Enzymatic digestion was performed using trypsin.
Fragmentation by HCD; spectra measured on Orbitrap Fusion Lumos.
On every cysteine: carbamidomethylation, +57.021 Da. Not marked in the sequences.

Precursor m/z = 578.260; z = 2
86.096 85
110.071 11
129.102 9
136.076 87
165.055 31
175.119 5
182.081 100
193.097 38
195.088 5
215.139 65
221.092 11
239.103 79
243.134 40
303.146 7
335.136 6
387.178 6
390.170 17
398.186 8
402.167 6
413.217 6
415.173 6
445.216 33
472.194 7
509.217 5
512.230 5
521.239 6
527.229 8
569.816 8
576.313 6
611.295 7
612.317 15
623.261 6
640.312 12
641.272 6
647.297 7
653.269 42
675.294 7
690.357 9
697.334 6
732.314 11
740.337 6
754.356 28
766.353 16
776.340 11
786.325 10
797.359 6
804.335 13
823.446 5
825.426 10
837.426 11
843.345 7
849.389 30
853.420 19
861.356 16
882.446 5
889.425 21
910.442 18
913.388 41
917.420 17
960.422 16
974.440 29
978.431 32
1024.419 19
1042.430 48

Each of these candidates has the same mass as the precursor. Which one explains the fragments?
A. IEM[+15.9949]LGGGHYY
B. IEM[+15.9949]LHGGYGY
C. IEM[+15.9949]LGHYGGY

Candidate B: IEM[+15.9949]LHGGYGY.

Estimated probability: 0.99
Assigned peaks:
182.081  y(1)
239.103  y(2)
402.167  y(3)
653.269  y(6)
766.353  y(7)
913.388  y(8)
1042.430  y(9)
243.134  b(2)
390.170  b(3)
640.312  b(5)
697.334  b(6)
754.356  b(7)
917.420  b(8)
974.440  b(9)
221.092  y(2)-H2O
849.389  y(8)-CH4SO
978.431  y(9)-CH4SO
1024.419  y(9)-H2O
576.313  b(5)-CH4SO
690.357  b(7)-CH4SO
853.420  b(8)-CH4SO
910.442  b(9)-CH4SO
215.139  a(2)
612.317  a(5)
889.425  a(8)
195.088  internal-HG
335.136  internal-GGYG
398.186  internal-M[+15.9949]LH
415.173  internal-HGGY
527.229  internal-EM[+15.9949]LH
86.096  imm(L/I)
110.071  imm(H)
136.076  imm(Y)